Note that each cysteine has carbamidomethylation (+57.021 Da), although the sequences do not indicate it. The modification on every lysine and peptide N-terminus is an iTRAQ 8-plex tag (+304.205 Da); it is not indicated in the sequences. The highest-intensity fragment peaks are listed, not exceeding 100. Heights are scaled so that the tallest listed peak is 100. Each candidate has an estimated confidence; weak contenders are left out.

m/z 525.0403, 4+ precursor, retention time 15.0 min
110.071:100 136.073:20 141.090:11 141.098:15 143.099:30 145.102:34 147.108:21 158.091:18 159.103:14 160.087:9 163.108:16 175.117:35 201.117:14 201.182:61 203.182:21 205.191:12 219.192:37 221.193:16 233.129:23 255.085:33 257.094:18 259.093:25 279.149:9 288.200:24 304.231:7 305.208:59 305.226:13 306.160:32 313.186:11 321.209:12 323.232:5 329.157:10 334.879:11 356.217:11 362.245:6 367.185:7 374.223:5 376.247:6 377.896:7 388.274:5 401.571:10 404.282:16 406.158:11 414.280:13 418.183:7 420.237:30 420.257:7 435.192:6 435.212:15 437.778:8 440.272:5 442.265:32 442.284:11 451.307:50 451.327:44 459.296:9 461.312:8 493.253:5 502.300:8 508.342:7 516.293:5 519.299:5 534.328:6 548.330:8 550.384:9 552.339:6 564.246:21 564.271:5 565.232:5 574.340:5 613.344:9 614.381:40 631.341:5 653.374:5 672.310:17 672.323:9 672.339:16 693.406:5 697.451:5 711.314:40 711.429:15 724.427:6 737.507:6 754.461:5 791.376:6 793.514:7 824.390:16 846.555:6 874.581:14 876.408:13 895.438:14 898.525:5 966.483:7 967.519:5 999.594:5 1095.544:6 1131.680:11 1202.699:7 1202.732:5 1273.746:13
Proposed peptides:
1. HKQEAALFEEMR (prob. 0.99)
Calculated monoisotopic mass: 2096.1298 Da; Precursor error: +1.1 ppm; Matched intensity: 27%; Cleavages seen: 10 of 11; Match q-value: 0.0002; Protein's organism: Arachis hypogaea; Stretches of unproven order: none
Annotated peaks: 110.071 -> imm(H), 711.314 -> y5, 175.117 -> y1, 442.265 -> b1, 306.160 -> y2, 564.246 -> y4, 158.091 -> y1-NH3, 824.390 -> y6, 874.581 -> b2, 895.438 -> y7, 414.280 -> a1, 1273.746 -> b6, 406.158 -> int. FEE, 1131.680 -> b4, 334.879 -> b3+++, 401.571 -> b5+++, 1202.699 -> b5, 418.183 -> y3-NH3, 377.896 -> b4+++, 966.483 -> y8

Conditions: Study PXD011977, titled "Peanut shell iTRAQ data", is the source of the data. Sample: Arachis hypogaea. The sample: run type: fraction series; material: shell; extract: high-pH reversed-phase peptide fraction; itraq channels: mixed treatment conditions. Cleaved with trypsin. Mass spectrometer: TripleTOF 5600.